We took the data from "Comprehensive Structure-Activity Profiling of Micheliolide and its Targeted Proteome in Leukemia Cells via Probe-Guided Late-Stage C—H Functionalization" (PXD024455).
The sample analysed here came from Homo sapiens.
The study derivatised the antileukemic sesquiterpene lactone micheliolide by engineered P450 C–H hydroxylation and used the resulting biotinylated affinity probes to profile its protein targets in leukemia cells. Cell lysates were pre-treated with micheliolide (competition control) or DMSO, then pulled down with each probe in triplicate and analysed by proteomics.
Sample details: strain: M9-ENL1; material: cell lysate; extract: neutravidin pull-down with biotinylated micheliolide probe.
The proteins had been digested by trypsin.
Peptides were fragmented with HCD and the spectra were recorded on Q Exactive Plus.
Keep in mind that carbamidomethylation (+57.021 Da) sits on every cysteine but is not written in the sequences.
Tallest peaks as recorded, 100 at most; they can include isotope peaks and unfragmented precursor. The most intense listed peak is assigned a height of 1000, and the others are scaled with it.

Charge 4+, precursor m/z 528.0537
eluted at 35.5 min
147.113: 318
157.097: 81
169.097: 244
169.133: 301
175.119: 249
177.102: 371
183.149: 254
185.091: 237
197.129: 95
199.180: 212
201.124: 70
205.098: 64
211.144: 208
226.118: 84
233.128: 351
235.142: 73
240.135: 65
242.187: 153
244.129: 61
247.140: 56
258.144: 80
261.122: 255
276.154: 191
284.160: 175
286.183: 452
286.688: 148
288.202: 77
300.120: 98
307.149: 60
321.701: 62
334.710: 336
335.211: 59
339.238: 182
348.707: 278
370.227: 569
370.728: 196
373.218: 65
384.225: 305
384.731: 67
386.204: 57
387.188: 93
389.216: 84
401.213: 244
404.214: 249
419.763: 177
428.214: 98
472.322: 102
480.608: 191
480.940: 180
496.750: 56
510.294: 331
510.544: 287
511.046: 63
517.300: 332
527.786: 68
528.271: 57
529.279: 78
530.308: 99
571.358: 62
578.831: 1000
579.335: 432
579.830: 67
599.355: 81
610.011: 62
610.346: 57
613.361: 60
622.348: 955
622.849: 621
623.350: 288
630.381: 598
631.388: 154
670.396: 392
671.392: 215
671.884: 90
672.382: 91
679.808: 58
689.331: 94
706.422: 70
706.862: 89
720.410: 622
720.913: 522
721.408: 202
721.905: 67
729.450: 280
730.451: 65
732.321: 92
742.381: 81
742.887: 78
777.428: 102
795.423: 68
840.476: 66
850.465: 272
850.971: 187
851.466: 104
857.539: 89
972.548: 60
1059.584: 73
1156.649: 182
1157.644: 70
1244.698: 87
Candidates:
1. APLKPYPVSPSDKVLIQEK: very high
Elemental formula: C98H161N23O28; Calculated monoisotopic mass: 2108.1881 Da; Error: -1.2 ppm; Intensity explained: 68%; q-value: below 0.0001; Source protein: Isoleucine--tRNA ligase, cytoplasmic (IARS1, P41252); Protein positions: 1039-1057; Observed mass: 2108.186 Da; Residues whose order the peaks leave open: P5-Y6, S11-D12
Matched peaks:
- y(1), 147.113
- int. SP-CO, 157.097
- b(2), 169.097
- int. PL-CO, 183.149
- int. SP, 185.091
- b(4)-NH3++, 197.129
- int. PL, 211.144
- int. PY-CO, 233.128
- int. LK, 242.187
- int. DK, 244.129
- y(2)-H2O, 258.144
- int. PY, 261.122
- y(2), 276.154
- int. PVS, 284.160
- int. PSD, 300.120
- int. PLK, 339.238
- b(7)++, 384.225
- b(7)++ iso1, 384.731
- y(3)-H2O, 386.204
- y(3)-NH3, 387.188
- int. KPY, 389.216
- y(3), 404.214
- int. PSDK, 428.214
- y(13)+++, 480.608
- y(13)+++ iso1, 480.940
- y(18)++++, 510.294
- y(18)++++ iso1, 510.544
- y(4), 517.300
- y(9)++, 530.308
- y(10)++, 578.831
- y(10)++ iso1, 579.335
- int. PLKPY, 599.355
- y(16)+++, 610.011
- y(16)+++ iso1, 610.346
- y(5)-NH3, 613.361
- y(11)++, 622.348
- y(11)++ iso1, 622.849
- y(11)++ iso2, 623.350
- y(5), 630.381
- y(5) iso1, 631.388
- b(6), 670.396
- y(12)++, 671.884
- y(12)++ iso1, 672.382
- y(13)++, 720.410
- y(13)++ iso1, 720.913
- y(13)++ iso2, 721.408
- y(13)++ iso3, 721.905
- y(6), 729.450
- y(6) iso1, 730.451
- y(15)++, 850.465
- y(15)++ iso1, 850.971
- y(15)++ iso2, 851.466
- y(7), 857.539
- y(10), 1156.649
- y(10) iso1, 1157.644